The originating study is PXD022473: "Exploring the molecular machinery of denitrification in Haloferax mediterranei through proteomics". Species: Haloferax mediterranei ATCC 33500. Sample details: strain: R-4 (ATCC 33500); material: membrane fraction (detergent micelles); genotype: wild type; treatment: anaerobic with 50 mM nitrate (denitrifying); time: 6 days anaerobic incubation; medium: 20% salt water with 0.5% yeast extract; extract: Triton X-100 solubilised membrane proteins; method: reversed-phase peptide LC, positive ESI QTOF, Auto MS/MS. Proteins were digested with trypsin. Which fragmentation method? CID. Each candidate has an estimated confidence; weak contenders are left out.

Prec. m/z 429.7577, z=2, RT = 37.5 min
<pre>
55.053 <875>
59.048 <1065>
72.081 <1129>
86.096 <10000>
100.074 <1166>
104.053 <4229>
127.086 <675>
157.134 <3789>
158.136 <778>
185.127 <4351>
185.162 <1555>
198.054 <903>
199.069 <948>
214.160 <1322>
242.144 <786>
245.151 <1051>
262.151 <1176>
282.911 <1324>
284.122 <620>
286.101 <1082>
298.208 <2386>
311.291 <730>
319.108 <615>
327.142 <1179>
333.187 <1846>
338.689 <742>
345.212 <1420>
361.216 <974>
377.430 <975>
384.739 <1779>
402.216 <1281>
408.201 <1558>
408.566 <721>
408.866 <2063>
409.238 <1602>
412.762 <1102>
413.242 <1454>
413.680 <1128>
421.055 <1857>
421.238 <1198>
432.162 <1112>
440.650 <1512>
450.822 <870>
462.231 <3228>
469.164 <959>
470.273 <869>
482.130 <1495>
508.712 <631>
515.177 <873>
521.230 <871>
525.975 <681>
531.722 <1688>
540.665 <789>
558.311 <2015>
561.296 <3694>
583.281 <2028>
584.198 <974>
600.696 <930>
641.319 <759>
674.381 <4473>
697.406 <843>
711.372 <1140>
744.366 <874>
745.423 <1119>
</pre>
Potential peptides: {"LALVEASR": "99%"}
Modified residues: none
Chemical formula: C37H67N11O12
Monoisotopic mass: 857.4971 Da
Precursor error: +4.4 ppm
Bond coverage: 6 of 7
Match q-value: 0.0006
Taxon: Haloferax mediterranei
Observed mass: 857.501 Da
Peak labels:
<pre>
55.053 <875> = ?
59.048 <1065> = ?
72.081 <1129> = immonium V
86.096 <10000> = immonium L/I
100.074 <1166> = ?
104.053 <4229> = ?
127.086 <675> = ?
157.134 <3789> = a_2
158.136 <778> = a_2 13C
185.127 <4351> = b_2
185.162 <1555> = ?
198.054 <903> = ?
199.069 <948> = ?
214.160 <1322> = ?
242.144 <786> = ?
245.151 <1051> = ?
262.151 <1176> = y_2
282.911 <1324> = ?
284.122 <620> = ?
286.101 <1082> = ?
298.208 <2386> = b_3
311.291 <730> = ?
319.108 <615> = ?
327.142 <1179> = ?
333.187 <1846> = y_3
338.689 <742> = ?
345.212 <1420> = ?
361.216 <974> = ?
377.430 <975> = ?
384.739 <1779> = ?
402.216 <1281> = ?
408.201 <1558> = ?
408.566 <721> = ?
408.866 <2063> = ?
409.238 <1602> = ?
412.762 <1102> = ?
413.242 <1454> = internal ALVE
413.680 <1128> = ?
421.055 <1857> = ?
421.238 <1198> = prec-NH3²⁺
432.162 <1112> = ?
440.650 <1512> = ?
450.822 <870> = ?
462.231 <3228> = y_4
469.164 <959> = ?
470.273 <869> = ?
482.130 <1495> = ?
508.712 <631> = ?
515.177 <873> = ?
521.230 <871> = ?
525.975 <681> = ?
531.722 <1688> = ?
540.665 <789> = ?
558.311 <2015> = ?
561.296 <3694> = y_5
583.281 <2028> = ?
584.198 <974> = ?
600.696 <930> = ?
641.319 <759> = ?
674.381 <4473> = y_6
697.406 <843> = ?
711.372 <1140> = ?
744.366 <874> = ?
745.423 <1119> = y_7
</pre>